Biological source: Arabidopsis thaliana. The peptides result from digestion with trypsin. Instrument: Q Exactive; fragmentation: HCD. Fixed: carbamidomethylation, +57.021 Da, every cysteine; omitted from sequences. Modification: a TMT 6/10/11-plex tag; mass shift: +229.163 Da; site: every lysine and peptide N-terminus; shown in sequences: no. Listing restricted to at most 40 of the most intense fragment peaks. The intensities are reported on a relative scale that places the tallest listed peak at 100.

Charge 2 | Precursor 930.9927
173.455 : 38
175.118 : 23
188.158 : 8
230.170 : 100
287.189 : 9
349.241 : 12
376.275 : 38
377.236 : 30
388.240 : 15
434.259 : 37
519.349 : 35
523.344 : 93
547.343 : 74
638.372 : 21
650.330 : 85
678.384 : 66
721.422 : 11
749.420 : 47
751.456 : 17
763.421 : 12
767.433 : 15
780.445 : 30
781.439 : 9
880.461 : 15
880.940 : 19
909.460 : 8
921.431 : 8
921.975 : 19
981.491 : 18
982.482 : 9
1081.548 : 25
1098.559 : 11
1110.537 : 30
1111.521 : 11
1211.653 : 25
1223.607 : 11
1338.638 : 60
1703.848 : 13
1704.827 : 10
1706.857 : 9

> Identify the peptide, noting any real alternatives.
* GTFDLW[Dioxidation]ELDFK (prob. 90%)

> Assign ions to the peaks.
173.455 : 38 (unassigned)
175.118 : 23 (unassigned)
188.158 : 8 (unassigned)
230.170 : 100 (cleaved tag)
287.189 : 9 (b1)
349.241 : 12 (unassigned)
376.275 : 38 (y1)
377.236 : 30 (unassigned)
388.240 : 15 (b2)
434.259 : 37 (unassigned)
519.349 : 35 (unassigned)
523.344 : 93 (y2)
547.343 : 74 (unassigned)
638.372 : 21 (y3)
650.330 : 85 (b4)
678.384 : 66 (unassigned)
721.422 : 11 (unassigned)
749.420 : 47 (unassigned)
751.456 : 17 (y4)
763.421 : 12 (b5)
767.433 : 15 (unassigned)
780.445 : 30 (unassigned)
781.439 : 9 (unassigned)
880.461 : 15 (unassigned)
880.940 : 19 (unassigned)
909.460 : 8 (unassigned)
921.431 : 8 (unassigned)
921.975 : 19 (parent-H2O²⁺)
981.491 : 18 (b6)
982.482 : 9 (unassigned)
1081.548 : 25 (y6-NH3)
1098.559 : 11 (y6)
1110.537 : 30 (b7)
1111.521 : 11 (unassigned)
1211.653 : 25 (y7)
1223.607 : 11 (b8)
1338.638 : 60 (b9)
1703.848 : 13 (unassigned)
1704.827 : 10 (unassigned)
1706.857 : 9 (unassigned)

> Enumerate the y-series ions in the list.
y1, y2, y3, y4, y6 and y7.

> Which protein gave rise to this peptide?
Beta carbonic anhydrase 3 (BCA3, Q9ZUC2), residues 240 to 250 (not unique: other genes encoding it, 8).